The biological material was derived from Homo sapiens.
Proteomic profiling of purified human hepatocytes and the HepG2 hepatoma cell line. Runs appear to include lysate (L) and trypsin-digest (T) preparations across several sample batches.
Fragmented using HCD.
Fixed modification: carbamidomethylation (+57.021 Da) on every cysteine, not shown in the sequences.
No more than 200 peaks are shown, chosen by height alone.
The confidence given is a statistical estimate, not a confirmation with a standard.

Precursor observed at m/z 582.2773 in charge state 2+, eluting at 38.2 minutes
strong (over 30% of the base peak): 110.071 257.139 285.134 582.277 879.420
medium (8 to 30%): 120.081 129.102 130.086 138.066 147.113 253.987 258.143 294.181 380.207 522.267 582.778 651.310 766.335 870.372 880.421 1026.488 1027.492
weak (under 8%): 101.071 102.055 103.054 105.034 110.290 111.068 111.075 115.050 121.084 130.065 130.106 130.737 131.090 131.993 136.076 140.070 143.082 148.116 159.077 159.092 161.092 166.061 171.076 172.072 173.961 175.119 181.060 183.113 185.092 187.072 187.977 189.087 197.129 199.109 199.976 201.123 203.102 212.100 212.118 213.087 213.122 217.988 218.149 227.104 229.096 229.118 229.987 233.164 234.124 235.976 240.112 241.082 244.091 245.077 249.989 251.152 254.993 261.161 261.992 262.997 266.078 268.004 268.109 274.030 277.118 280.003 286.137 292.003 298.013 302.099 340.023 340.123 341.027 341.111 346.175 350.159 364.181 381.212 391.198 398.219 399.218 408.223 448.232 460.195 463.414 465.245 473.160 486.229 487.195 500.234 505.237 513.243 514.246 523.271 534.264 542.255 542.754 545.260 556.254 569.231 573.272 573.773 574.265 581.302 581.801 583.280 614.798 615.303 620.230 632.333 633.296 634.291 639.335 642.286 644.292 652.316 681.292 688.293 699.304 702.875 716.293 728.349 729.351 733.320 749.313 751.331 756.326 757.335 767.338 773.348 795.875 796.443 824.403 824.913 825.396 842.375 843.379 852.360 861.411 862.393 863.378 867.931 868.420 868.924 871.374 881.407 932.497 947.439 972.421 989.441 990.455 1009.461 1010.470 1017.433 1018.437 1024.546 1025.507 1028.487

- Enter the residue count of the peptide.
  10 residues long.

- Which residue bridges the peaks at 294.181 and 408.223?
  Difference 114.042, in line with asparagine (N) (residue mass 114.043).

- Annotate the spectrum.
  Imm-E 102.055, Imm-H 110.071, Imm-H 13C 111.075, int GG 115.050, Imm-F 120.081, Imm-F 13C 121.084, y1-H2O 129.102, y1-NH3 130.086, y1-H2O 13C 130.106, y1-NH3 13C 131.090, y1 147.113, y1 13C 148.116, int EG-CO 159.077, int GN 172.072, int EG 187.072, int LD-CO 201.123, int LD 229.118, int FL-CO 233.164, int EGG 244.091, int DE 245.077, a2 257.139, a2 13C 258.143, int FL 261.161, b2 285.134, b2 13C 286.137, y2 294.181, int DEG 302.099, b6++ 350.159, b3-H2O 380.207, b3-H2O 13C 381.212, y3-NH3 391.198, b3 398.219, y3 408.223, y4 465.245, y5-NH3 505.237, b4 513.243, b4 13C 514.246, y5 522.267, y5 13C 523.271, precursor-H2O++ 573.272, precursor-H2O++ 13C 573.773, precursor++ 582.277, precursor++ 13C 582.778, precursor++ 13C2 583.280, y6-H2O 633.296, b5 642.286, y6 651.310, y6 13C 652.316, b6-H2O 681.292, b6 699.304, y7-NH3 749.313, b7 756.326, b7 13C 757.335, y7 766.335, y7 13C 767.338, a8 842.375, b8-H2O 852.360, y8-H2O 861.411, y8-NH3 862.393, b8 870.372, b8 13C 871.374, y8 879.420, y8 13C 880.421, a9 989.441, y9-NH3 1009.461, y9-NH3 13C 1010.470, b9 1017.433, b9 13C 1018.437, y9 1026.488, y9 13C 1027.492, y9 13C2 1028.487

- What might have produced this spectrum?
  #1 HFLDEGGNFK - 99%

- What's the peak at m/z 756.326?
  Identity of m/z 756.326: b7 - the first 7 residues (HFLDEGG), charge 1+.

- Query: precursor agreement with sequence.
  The deviation from the calculated m/z of 582.2776 is -0.6 ppm.

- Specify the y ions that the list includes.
  y1, y2, y3, y4, y5, y6, y7, y8 and y9.